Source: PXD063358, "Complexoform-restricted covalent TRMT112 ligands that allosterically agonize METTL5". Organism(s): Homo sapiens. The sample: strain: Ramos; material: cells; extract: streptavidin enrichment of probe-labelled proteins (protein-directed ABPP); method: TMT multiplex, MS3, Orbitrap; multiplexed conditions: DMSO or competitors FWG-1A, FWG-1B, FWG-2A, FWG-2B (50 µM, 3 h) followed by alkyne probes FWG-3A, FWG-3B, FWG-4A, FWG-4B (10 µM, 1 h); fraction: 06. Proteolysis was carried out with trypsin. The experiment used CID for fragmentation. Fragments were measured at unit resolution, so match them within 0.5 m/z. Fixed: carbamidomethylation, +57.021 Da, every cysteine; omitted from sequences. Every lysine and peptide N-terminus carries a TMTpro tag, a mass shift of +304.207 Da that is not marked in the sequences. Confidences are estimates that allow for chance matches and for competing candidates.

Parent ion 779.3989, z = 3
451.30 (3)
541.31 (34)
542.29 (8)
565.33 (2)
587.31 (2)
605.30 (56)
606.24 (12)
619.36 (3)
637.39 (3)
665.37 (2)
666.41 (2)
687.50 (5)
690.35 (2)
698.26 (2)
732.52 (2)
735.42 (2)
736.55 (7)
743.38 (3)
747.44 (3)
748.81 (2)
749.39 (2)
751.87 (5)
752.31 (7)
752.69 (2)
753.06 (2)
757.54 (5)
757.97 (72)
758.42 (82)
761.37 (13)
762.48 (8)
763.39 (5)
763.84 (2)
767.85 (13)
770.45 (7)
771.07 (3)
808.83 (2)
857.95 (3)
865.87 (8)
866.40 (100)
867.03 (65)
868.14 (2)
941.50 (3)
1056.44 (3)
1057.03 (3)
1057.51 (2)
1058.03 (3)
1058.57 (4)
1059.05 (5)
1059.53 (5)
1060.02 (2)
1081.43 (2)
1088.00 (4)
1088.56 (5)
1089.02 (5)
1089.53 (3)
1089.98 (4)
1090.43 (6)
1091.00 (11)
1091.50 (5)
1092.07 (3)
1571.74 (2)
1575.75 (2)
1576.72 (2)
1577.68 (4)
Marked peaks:
- 866.40: b9^2+
- 605.30: y5
- 606.24: y5 isotope
- 687.50: b6^2+
- 751.87: b7^2+
- 637.39: a3
- 941.50: b5
- 665.37: b3
Rank 1: TCVFEKENDPSVM[+15.9949]R
Confidence: very high
PTMs: oxidation on M13
Calculated monoisotopic mass: 2335.1797 Da
Error: -2.1 ppm
Matched intensity: 28%
Backbone bonds with an ion: 5 of 13
Taxon: Homo sapiens
Observed mass: 2335.175 Da